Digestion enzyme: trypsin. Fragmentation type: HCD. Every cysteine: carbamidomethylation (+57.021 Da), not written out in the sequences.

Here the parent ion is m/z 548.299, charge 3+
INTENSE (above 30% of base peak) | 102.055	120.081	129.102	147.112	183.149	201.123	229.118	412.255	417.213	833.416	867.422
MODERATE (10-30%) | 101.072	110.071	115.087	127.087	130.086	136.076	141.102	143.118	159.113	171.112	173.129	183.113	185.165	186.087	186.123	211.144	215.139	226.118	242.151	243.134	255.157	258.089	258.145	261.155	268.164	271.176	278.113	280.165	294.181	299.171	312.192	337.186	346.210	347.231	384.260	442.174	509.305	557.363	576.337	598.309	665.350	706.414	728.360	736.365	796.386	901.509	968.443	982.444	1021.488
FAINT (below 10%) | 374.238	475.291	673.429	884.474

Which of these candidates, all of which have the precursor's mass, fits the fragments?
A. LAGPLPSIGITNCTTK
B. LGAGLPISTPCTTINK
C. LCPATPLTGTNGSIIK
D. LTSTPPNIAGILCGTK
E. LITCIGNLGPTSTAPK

(B)
Matched fragment ions of the b and y series: 2 for A, 14 for B, 1 for C, 2 for D and 1 for E.

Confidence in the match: secure
Assignments:
ion	m/z
y1	147.11
y2	261.16
y3	374.24
y4	475.29
y5	576.34
y6	736.37
y7	833.42
y7 2+	417.21
y9	1021.49
b2	171.11
b3	242.15
b4	299.17
b5	412.26
b6	509.31
y1-H2O	129.10
y1-NH3	130.09
a2	143.12
a4	271.18
a5	384.26
int. GAG	186.09
int. GLP	268.16